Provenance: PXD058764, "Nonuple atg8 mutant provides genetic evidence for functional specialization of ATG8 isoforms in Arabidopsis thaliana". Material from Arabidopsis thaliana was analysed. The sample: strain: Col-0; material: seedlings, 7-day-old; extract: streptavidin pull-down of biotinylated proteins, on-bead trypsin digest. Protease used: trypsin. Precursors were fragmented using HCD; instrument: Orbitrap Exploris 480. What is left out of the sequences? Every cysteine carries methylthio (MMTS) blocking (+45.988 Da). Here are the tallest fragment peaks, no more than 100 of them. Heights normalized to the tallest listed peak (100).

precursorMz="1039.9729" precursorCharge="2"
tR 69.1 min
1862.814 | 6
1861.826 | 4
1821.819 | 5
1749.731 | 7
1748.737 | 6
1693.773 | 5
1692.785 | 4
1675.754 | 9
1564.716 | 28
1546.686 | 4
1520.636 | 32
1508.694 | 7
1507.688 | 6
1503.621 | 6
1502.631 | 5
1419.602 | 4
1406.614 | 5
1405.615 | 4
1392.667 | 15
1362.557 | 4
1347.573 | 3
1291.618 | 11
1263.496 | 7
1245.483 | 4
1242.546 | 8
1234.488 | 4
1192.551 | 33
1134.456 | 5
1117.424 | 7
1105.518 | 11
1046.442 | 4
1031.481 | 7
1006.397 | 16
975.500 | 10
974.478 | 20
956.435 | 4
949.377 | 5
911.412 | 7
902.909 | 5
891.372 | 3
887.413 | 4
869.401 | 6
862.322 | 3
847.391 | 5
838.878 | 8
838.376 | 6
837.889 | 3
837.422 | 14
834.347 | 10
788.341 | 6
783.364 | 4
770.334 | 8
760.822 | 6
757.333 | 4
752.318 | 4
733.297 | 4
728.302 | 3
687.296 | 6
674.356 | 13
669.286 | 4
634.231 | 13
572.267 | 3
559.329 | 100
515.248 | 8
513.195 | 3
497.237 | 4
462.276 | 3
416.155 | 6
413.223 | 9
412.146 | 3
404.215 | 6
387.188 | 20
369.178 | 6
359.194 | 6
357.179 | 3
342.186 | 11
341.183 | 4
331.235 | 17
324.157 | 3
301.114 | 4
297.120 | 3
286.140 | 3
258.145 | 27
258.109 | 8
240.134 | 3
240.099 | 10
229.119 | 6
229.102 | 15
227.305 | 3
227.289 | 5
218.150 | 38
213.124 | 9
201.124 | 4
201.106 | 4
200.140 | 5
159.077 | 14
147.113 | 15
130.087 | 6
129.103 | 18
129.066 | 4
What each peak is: 129.103 = y1-H2O | 130.087 = y1-NH3 | 147.113 = y1 | 159.077 = b2 | 200.140 = y2-H2O | 201.106 = int. PM-CO | 201.124 = y2-NH3 | 218.150 = y2 | 229.102 = int. PM | 229.119 = int. VE | 240.099 = int. EQ-H2O | 240.134 = b3-H2O | 258.109 = int. EQ | 258.145 = b3 | 286.140 = int. GVE | 301.114 = int. QGD | 331.235 = y3 | 342.186 = int. PMI | 357.179 = int. VEQ | 359.194 = a4 | 369.178 = b4-H2O | 387.188 = b4 | 413.223 = int. PMIA | 416.155 = int. HYD | 462.276 = y4 | 497.237 = b5-H2O | 515.248 = b5 | 559.329 = y5 | 572.267 = b6 | 669.286 = b7-H2O | 674.356 = y6 | 687.296 = b7 | 760.822 = b14^2 | 770.334 = b8-H2O | 788.341 = b8 | 837.422 = y7 | 837.889 = y15-H2O^2 | 838.376 = y15-NH3^2 | 838.878 = y15-NH3^2+i | 869.401 = b9-H2O | 887.413 = b9 | 911.412 = y16^2 | 956.435 = b10-H2O | 974.478 = y8 | 1105.518 = y9 | 1192.551 = y10 | 1242.546 = b12 | 1291.618 = y11 | 1392.667 = y12 | 1405.615 = b13 | 1406.614 = b13+i | 1502.631 = b14-H2O | 1503.621 = b14-NH3 | 1507.688 = y13 | 1508.694 = y13+i | 1520.636 = b14 | 1564.716 = y14 | 1675.754 = y15-NH3 | 1692.785 = y15 | 1748.737 = b16 | 1749.731 = b16+i | 1821.819 = y16 | 1861.826 = b17 | 1862.814 = b17+i
Peptide candidates: {"TGVEQGDTVSMHYDPMIAK": "90%"}
Mods: none
Neutral mass: 2077.931 Da
Order not shown by the fragments: T1-G2